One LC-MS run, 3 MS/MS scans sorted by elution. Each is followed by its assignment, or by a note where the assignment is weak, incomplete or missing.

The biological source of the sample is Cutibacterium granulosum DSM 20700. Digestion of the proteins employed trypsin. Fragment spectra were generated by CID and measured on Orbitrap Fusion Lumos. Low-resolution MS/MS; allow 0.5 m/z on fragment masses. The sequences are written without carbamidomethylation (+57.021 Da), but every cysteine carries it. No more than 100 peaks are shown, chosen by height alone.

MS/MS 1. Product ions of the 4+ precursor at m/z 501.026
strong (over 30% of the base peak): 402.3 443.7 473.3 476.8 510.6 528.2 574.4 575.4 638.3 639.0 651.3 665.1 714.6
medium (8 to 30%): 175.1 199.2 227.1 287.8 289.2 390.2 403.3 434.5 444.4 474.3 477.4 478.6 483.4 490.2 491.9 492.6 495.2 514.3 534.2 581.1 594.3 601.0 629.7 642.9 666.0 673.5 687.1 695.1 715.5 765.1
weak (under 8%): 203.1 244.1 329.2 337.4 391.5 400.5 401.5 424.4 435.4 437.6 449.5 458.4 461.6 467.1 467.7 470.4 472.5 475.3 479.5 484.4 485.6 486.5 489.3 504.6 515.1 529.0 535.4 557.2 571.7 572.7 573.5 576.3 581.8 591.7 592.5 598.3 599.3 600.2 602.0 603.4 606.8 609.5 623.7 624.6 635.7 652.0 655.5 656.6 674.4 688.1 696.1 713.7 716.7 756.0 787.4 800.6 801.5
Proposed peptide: IKENLDKN[Deamidated]LMQVTALNR
Chance of being right: 0.65
Alternatives: IKEN[Deamidated]LDKNLMQVTALNR (0.30)
The peaks do not settle the modification site.
Ion assignments, assuming the first: 175.1 is y_1, 289.2 is y_2, 402.3 is y_3, 473.3 is y_4, 574.4 is y_5, 287.8 is y_5^2, 673.5 is y_6, 581.1 is y_10^2, 601.0 is b_10^2, 665.1 is b_11^2, 443.7 is b_11^3, 714.6 is b_12^2, 476.8 is b_12^3, 765.1 is b_13^2, 510.6 is b_13^3, 534.2 is b_14^3, 403.3 is y_3 isotope, 474.3 is y_4 isotope, 575.4 is y_5 isotope, 674.4 is y_6 isotope

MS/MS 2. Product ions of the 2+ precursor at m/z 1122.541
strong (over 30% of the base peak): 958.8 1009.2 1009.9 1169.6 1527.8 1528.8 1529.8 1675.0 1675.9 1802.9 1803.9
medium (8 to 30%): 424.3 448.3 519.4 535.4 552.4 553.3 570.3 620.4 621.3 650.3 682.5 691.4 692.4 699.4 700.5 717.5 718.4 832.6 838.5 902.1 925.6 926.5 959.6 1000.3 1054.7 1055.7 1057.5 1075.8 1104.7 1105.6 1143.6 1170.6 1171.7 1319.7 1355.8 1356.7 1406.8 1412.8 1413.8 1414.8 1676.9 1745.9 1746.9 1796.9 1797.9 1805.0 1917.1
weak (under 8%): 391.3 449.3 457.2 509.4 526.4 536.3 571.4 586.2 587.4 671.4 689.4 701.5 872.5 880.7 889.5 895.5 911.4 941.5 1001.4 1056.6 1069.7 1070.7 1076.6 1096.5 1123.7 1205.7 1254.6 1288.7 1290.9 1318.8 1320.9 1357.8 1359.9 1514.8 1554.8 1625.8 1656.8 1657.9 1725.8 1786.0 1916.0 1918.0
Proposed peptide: NITIGAFN[Deamidated]GWDESFATAGIMK
Chance of being right: 0.98
Alternatives: none close
Chemical formula: C101H150N24O32S
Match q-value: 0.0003
Ion assignments: 391.3 is y_3, 448.3 is y_4, 519.4 is y_5, 620.4 is y_6, 691.4 is y_7, 838.5 is y_8, 925.6 is y_9, 1054.7 is y_10, 1169.6 is y_11, 1355.8 is y_12, 1412.8 is y_13, 1527.8 is y_14, 1675.0 is y_15, 1745.9 is y_16, 1802.9 is y_17, 902.1 is y_17^2, 1916.0 is y_18, 958.8 is y_18^2, 1009.2 is y_19^2, 570.3 is b_6, 717.5 is b_7, 832.6 is b_8, 889.5 is b_9, 1075.8 is b_10, 1319.7 is b_12, 1406.8 is b_13, 1725.8 is b_16, 1796.9 is b_17, 1656.8 is y_15-H2O, 1786.0 is y_17-NH3, 424.3 is b_4-H2O, 552.4 is b_6-H2O, 699.4 is b_7-H2O, 700.5 is b_7-NH3, 872.5 is b_9-NH3, 689.4 is a_7, 449.3 is y_4 isotope, 571.4 is b_6 isotope, 621.3 is y_6 isotope, 692.4 is y_7 isotope, 701.5 is b_7-NH3 isotope, 718.4 is b_7 isotope, 926.5 is y_9 isotope, 1076.6 is b_10 isotope, 1170.6 is y_11 isotope, 1320.9 is b_12 isotope, 1413.8 is y_13 isotope, 1528.8 is y_14 isotope, 1797.9 is b_17 isotope, 1803.9 is y_17 isotope, 1917.1 is y_18 isotope

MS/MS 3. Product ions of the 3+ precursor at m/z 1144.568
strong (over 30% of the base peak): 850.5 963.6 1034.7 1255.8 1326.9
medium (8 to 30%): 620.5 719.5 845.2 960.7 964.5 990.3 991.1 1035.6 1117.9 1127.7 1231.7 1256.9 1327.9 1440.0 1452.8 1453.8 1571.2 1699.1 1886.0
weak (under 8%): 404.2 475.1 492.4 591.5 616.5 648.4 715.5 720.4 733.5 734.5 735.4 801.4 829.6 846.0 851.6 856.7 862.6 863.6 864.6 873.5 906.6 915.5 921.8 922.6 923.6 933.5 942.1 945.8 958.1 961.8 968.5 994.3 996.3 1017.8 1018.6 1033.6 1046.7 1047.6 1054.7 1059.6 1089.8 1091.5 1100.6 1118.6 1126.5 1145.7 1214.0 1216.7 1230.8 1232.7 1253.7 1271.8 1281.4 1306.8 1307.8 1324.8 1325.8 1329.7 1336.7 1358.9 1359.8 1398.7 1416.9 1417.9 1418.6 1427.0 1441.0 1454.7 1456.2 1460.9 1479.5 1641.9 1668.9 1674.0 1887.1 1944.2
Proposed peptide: VVVYVASTADFTAQPAVAN[Deamidated]GASELFGEIFGDAGR via the M+1 peak
Chance of being right: 0.40
Alternatives: none close
Ion assignments: 475.1 is y_5, 864.6 is y_8, 990.3 is y_20^2, 1253.7 is b_12, 1324.8 is b_13, 1452.8 is b_14, 1255.8 is b_25^2, 801.4 is b_8-H2O, 1325.8 is b_13 isotope, 1453.8 is b_14 isotope